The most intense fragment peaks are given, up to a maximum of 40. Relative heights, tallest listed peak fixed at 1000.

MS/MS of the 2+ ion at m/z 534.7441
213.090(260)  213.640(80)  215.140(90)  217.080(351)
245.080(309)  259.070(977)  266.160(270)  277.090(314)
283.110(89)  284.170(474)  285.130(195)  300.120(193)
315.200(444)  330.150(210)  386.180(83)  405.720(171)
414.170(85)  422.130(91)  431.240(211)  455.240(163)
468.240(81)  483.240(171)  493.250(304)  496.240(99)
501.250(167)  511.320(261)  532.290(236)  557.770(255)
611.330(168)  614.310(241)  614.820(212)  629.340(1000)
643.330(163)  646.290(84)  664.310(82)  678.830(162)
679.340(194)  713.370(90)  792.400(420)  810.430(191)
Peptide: EM(ox)YPTFHK - high
Formula: C49H69N11O14S; Precursor mass error: -0.9 ppm; Matched intensity: 44%; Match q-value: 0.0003; Measured neutral mass: 1067.474 Da; Termini: one end was not made by the enzyme; Order taken from the database: E1-M2, H7-K8
Fragment assignments:
mz,ion
259.07,b2-H2O
266.16,y2-H2O
277.09,b2
284.17,y2
386.18,internal-TFH
422.13,b3-H2O
431.24,y3
532.29,y4
611.33,y5-H2O
629.34,y5
792.40,y6

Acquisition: Source species: Rattus norvegicus. The proteins had been digested by trypsin. Measurements were performed with Q Exactive HF-X as the instrument.